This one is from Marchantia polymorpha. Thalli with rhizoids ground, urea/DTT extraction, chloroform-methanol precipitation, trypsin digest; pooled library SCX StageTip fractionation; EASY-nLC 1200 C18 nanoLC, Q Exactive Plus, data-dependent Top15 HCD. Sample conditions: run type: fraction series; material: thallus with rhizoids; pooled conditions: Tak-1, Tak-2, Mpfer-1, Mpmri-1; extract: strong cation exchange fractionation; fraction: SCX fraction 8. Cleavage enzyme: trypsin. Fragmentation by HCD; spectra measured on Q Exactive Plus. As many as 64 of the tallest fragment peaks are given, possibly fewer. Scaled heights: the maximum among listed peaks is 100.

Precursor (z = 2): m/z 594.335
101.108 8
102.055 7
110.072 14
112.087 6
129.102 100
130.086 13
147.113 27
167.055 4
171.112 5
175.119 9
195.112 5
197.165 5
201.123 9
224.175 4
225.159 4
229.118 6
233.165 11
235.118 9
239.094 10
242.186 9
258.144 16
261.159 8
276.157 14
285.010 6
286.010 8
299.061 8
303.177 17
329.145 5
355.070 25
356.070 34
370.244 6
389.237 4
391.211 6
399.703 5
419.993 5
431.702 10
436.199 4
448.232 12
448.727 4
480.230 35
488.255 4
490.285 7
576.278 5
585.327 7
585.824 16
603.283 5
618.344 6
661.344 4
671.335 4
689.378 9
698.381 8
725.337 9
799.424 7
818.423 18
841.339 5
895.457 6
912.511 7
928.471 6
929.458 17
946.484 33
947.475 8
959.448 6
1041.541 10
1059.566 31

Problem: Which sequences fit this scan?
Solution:
1. KLQEAQTLEK | 99%

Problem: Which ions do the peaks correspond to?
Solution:
147.113,y1 +K
276.157,y2 +E
389.237,y3 +L
490.285,y4 +T
618.344,y5 +Q
689.378,y6 +A
818.423,y7 +E
946.484,y8 +Q
1059.566,y9 +L
242.186,b2 +KL
370.244,b3 +Q
698.381,b6 +EAQ
799.424,b7 +T
912.511,b8 +L
129.102,y1-H2O
130.086,y1-NH3
258.144,y2-H2O
928.471,y8-H2O
929.458,y8-NH3
224.175,b2-H2O
225.159,b2-NH3
391.211,b7-H2O++
101.108,a1
585.327,precursor-H2O++
585.824,precursor-NH3++
329.145,int(QEA)
102.055,Imm-E

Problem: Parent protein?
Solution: Uncharacterized protein (AXG93_1881s1240, A0A176W5B2), residues 1838 to 1847.

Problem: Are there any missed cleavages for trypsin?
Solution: It contains 1, located after K1.

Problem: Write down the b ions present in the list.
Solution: b2, b3, b6, b7 and b8.